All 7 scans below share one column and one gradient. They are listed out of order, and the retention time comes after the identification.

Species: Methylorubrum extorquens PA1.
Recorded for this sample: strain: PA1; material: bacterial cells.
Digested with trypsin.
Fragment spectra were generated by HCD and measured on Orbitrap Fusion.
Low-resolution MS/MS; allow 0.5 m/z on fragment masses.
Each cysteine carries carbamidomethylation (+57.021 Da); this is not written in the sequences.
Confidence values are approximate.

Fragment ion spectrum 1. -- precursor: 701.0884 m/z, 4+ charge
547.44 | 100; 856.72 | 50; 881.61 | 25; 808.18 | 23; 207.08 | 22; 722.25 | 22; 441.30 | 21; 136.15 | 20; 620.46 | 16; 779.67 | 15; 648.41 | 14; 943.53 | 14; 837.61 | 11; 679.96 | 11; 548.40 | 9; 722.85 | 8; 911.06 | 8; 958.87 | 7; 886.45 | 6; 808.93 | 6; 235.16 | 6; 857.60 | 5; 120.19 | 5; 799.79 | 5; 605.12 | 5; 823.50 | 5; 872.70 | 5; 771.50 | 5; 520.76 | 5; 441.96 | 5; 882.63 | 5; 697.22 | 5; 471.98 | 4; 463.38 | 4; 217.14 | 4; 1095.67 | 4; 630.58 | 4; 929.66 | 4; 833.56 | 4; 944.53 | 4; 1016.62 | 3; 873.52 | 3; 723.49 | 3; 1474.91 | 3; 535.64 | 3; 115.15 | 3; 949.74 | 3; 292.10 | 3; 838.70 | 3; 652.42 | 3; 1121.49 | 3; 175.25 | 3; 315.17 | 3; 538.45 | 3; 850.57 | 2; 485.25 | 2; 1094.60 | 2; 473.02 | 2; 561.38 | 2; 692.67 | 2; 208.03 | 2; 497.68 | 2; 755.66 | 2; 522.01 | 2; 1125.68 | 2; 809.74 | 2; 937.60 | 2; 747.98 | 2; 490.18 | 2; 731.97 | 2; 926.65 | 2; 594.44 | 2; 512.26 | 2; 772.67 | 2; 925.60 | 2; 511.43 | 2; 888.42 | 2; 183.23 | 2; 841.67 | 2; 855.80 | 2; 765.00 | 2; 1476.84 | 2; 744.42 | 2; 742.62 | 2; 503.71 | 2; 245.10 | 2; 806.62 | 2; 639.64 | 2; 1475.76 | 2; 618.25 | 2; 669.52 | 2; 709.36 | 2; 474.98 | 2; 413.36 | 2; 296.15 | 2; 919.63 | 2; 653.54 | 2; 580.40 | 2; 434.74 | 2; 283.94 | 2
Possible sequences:
  AYGLRPIDGPFGDFSDPDGYTSAARR | 99%
Peak assignments:
ion	m/z
y10++	547.44
y24+++	856.72
y8 or y16++	881.61
y15++	808.18
a2	207.08
y13++	722.25
y8++	441.30
imm. Y	136.15
y17+++	620.46
y14++	779.67
y12++	648.41
b9	943.53
y23+++	837.61
b8	886.45
b2	235.16
imm. F	120.19
b7	771.50
b2-H2O	217.14
b9 13C	944.53
b3	292.10
y1	175.25
b5	561.38
b11++	594.44
b7 13C	772.67
Recorded at 70.1 min

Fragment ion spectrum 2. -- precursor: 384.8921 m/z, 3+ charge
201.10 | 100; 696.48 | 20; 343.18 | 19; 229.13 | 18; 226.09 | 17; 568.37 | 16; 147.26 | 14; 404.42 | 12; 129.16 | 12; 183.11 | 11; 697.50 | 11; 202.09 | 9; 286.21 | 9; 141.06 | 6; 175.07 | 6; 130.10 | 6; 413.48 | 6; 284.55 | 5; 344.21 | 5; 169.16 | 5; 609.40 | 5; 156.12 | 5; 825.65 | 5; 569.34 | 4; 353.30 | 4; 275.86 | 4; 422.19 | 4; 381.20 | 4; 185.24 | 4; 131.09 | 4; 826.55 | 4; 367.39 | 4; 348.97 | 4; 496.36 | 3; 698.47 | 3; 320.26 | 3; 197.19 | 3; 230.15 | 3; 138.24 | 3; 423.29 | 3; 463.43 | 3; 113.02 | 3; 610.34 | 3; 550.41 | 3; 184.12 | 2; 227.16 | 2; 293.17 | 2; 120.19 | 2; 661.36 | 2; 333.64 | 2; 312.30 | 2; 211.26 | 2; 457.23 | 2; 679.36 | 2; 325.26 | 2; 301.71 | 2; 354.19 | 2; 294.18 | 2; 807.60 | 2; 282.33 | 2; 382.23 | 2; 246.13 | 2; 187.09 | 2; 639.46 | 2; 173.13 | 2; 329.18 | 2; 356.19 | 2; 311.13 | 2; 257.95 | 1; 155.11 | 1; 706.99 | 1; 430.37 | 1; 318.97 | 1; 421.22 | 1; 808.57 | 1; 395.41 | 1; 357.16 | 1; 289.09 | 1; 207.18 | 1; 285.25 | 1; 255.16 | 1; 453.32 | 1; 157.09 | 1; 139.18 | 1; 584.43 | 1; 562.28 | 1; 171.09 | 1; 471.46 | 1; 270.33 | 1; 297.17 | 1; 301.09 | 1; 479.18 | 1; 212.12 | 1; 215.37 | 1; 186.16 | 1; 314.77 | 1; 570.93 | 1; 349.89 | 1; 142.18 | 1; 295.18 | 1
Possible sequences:
  DLVEGAPKPVK | 99%
Peak assignments:
ion	m/z
a2	201.10
y7	696.48
y3	343.18
y5	568.37
y1	147.26
y8-H2O++	404.42
y1-H2O	129.16
y7 13C	697.50
y8++	413.48
y8	825.65
y5 13C	569.34
y7++	348.97
y6++	320.26
b6++	293.17
Recorded at 30.5 min

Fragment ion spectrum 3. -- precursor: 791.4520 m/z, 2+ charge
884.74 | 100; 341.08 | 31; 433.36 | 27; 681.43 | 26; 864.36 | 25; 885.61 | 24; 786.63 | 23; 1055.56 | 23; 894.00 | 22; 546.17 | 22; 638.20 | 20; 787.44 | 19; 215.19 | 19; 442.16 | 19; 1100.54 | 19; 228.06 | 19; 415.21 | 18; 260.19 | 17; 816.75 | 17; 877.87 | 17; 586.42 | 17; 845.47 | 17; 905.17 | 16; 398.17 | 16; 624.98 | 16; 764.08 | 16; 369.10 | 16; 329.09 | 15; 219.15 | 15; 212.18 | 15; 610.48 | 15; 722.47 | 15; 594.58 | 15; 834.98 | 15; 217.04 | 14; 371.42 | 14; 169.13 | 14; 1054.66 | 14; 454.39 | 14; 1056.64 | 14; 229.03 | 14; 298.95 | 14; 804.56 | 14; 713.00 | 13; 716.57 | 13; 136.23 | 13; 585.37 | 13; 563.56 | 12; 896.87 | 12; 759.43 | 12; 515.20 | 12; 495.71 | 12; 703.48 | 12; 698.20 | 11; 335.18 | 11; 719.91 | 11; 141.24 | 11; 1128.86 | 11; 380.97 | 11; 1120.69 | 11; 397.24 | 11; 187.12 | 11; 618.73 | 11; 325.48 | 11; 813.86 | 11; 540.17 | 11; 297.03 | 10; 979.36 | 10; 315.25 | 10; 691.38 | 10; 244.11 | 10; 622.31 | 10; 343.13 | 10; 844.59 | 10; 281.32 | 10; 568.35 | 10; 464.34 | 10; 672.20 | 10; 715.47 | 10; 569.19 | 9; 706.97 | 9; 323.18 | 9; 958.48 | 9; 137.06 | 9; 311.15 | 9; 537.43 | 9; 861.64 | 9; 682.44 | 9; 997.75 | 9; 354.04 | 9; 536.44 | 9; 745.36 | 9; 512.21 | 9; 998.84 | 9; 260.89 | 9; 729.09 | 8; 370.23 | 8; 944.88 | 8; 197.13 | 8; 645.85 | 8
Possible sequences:
  TLEALGLPAAVLGSGGR | 99%
Peak assignments:
ion	m/z
y10	884.74
y5	433.36
y10 13C	885.61
y6	546.17
b2	215.19
b4	415.21
y12	1054.66
y8	716.57
b6	585.37
b4-H2O	397.24
a2	187.12
y11	997.75
b2-H2O	197.13
Recorded at 85.2 min

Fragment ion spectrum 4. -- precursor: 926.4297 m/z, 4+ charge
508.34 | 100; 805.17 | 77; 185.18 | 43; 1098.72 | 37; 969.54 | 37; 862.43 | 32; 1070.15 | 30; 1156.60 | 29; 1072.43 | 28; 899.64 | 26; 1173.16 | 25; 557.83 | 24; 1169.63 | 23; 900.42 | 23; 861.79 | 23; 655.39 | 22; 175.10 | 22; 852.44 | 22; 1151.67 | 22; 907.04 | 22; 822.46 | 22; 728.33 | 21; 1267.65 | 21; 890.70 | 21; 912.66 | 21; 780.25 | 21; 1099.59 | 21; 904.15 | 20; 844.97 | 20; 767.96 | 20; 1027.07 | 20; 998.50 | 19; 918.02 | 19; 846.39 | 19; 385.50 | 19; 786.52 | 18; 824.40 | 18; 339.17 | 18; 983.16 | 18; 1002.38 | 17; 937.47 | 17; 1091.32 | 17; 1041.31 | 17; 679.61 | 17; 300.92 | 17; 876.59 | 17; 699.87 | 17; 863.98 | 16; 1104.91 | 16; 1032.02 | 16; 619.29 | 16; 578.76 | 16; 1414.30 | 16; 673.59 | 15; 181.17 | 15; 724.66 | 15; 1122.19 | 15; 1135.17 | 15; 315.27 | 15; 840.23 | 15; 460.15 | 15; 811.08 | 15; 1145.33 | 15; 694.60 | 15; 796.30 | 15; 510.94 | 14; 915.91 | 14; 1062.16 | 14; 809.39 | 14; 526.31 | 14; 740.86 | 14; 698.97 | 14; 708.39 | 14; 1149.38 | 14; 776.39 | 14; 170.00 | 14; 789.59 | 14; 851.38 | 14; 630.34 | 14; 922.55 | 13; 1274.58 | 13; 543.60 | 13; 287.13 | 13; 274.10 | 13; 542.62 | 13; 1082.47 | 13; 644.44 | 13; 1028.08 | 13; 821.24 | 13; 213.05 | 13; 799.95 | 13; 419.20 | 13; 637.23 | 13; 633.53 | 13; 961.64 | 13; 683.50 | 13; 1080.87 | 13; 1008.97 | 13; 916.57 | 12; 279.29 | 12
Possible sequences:
  VIDGFM(+15.99)AQTGDPTGTGSGGSELPDLNAEFNAEPHVR | 99%
Peak assignments:
ion	m/z
y4	508.34
y14++	805.17
a2	185.18
y21++	1098.72
y8	969.54
y20++	1070.15
y10	1169.63
y1	175.10
y7	822.46
b26++ or y25-H2O++	1267.65
y6	708.39
y22++	1149.38
y2	274.10
Recorded at 77.4 min

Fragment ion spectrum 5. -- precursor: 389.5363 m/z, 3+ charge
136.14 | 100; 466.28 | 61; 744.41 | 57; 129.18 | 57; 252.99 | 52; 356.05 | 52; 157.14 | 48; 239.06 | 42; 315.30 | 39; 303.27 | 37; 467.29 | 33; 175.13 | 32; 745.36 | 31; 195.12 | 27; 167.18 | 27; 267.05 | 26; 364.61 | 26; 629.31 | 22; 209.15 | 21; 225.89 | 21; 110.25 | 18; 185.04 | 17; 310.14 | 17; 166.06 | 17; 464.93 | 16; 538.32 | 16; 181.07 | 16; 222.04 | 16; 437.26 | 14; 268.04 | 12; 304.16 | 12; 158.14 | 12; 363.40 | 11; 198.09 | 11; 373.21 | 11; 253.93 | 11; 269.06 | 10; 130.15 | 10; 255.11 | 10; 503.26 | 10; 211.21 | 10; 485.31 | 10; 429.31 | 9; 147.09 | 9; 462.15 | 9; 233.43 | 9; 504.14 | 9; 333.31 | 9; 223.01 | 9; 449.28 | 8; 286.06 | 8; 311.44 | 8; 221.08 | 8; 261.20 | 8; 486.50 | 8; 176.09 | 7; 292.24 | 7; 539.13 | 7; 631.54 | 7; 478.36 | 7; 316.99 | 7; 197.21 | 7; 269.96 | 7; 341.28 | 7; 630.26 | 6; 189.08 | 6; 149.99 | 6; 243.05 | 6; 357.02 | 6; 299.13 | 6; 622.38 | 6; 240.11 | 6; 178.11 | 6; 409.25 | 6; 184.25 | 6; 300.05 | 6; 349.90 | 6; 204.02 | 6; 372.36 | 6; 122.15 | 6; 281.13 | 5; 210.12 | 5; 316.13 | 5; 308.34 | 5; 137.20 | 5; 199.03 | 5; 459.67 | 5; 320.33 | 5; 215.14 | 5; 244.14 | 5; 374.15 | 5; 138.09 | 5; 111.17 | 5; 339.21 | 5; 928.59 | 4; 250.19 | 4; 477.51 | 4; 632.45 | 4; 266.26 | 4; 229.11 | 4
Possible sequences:
  THAIDYYKR | 99%
Peak assignments:
ion	m/z
imm. Y	136.14
y3	466.28
y5	744.41
y8+++	356.05
y1-H2O	157.14
b2	239.06
y4++	315.30
y2	303.27
y1	175.13
y5 13C	745.36
y4	629.31
b3	310.14
y7++	464.93
b5	538.32
a2	211.21
y6++	429.31
y3-NH3	449.28
b2-H2O	221.08
b5 13C	539.13
y4 13C	630.26
y7	928.59
Recorded at 12.9 min

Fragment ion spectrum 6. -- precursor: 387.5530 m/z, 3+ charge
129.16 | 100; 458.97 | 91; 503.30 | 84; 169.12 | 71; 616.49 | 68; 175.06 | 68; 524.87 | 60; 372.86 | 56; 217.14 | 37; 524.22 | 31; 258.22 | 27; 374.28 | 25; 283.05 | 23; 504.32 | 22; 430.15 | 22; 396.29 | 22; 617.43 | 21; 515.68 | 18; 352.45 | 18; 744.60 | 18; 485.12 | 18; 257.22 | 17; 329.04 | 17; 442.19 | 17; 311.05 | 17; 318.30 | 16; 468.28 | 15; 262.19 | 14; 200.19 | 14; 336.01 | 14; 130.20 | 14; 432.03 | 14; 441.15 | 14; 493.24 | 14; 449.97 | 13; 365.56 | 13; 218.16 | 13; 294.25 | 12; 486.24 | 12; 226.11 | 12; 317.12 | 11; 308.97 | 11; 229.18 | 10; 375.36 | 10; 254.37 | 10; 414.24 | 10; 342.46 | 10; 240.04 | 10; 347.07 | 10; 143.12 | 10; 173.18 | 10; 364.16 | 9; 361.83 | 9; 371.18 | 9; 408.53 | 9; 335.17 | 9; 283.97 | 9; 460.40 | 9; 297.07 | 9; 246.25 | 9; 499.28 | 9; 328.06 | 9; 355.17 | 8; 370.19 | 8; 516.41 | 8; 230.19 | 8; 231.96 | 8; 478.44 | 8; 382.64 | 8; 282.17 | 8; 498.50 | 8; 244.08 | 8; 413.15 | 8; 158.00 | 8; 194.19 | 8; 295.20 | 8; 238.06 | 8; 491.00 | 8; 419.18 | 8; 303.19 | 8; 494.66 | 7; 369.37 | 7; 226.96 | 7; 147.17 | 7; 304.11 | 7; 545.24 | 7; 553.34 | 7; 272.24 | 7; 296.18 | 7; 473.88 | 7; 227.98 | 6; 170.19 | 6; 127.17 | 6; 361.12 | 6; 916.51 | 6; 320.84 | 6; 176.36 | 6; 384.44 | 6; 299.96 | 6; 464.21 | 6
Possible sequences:
  IMGDKIEAKR | 99%
Peak assignments:
ion	m/z
y8++	458.97
y4	503.30
y5	616.49
y1	175.06
y6++	372.86
a2	217.14
y9++	524.22
y3	374.28
y4 13C	504.32
b8++ or y7++	430.15
y5 13C	617.43
y6	744.60
y5++	308.97
y2	303.19
b5	545.24
y8	916.51
Recorded at 13.2 min

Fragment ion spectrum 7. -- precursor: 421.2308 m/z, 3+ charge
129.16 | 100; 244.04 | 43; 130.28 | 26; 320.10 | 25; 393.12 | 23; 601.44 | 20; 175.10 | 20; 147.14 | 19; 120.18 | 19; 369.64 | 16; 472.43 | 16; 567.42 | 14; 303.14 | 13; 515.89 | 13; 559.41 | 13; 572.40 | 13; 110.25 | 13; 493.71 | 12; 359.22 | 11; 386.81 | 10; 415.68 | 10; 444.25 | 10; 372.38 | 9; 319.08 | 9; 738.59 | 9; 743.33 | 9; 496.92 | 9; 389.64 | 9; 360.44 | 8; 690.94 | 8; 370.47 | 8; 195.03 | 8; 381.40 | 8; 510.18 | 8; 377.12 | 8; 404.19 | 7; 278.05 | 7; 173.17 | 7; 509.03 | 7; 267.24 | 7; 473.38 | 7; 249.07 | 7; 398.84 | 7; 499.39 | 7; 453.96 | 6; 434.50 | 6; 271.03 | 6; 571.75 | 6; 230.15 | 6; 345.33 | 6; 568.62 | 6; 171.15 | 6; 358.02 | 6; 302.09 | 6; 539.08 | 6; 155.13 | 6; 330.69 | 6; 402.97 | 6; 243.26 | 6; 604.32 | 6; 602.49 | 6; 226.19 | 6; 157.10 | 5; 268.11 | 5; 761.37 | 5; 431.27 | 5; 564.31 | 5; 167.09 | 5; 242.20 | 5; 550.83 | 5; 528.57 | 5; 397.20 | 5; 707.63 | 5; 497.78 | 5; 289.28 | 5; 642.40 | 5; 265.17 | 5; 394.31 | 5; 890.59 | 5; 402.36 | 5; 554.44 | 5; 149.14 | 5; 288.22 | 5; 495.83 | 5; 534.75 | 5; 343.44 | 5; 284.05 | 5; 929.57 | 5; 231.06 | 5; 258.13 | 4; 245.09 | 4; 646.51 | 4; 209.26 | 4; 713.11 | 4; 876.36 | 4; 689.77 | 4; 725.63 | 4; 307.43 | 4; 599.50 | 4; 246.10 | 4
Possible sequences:
  KFGDELKAEPK | 99%
Peak assignments:
ion	m/z
y1-H2O	129.16
y2	244.04
y1	147.14
imm. F	120.18
y10++	567.42
y5	572.40
y9++	493.71
y4	444.25
y8	929.57
Recorded at 21.5 min